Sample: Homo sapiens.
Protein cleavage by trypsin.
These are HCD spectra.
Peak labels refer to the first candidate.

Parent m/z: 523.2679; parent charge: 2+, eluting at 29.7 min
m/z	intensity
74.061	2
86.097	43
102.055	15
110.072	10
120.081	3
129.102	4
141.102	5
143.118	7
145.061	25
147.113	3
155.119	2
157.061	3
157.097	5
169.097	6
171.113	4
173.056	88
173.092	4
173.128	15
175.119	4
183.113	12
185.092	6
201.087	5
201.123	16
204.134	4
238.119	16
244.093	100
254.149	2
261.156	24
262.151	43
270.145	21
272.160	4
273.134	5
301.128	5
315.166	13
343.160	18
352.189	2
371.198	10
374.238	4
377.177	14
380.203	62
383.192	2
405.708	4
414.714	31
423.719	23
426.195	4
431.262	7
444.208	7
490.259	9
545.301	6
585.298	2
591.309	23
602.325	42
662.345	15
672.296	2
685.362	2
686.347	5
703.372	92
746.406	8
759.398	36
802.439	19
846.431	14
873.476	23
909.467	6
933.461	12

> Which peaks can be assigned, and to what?
74.061 → immonium T
86.097 → immonium L/I
102.055 → immonium E
129.102 → y(1)-H2O+
143.118 → internal AV-CO
145.061 → a(1)+
147.113 → y(1)+
171.113 → internal AV
173.056 → b(1)+
173.128 → internal VT-CO
183.113 → internal VT-H2O
201.123 → internal VT
204.134 → y(2)+
244.093 → b(2)+
254.149 → internal AVT-H2O
261.156 → y(3)+
272.160 → internal AVT
315.166 → a(3)+
343.160 → b(3)+
352.189 → y(8)++
374.238 → y(4)+
426.195 → b(4)-H2O+
431.262 → y(5)+
444.208 → b(4)+
545.301 → y(6)+
585.298 → y(7)-NH3+
602.325 → y(7)+
672.296 → b(7)+
685.362 → y(8)-H2O+
686.347 → y(8)-NH3+
703.372 → y(8)+
802.439 → y(9)+
873.476 → y(10)+

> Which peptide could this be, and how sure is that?
1. (carb)-EAVTGNGIGGK: secure, 99%

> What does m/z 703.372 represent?
mz=703.372; ion=y(8)+; description=the last 8 residues (TGNGIGGK), charge 1+

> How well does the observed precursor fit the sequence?
Calculated m/z: 523.2673; error: +1.2 ppm.

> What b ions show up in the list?
b1, b2, b3, b4 and b7.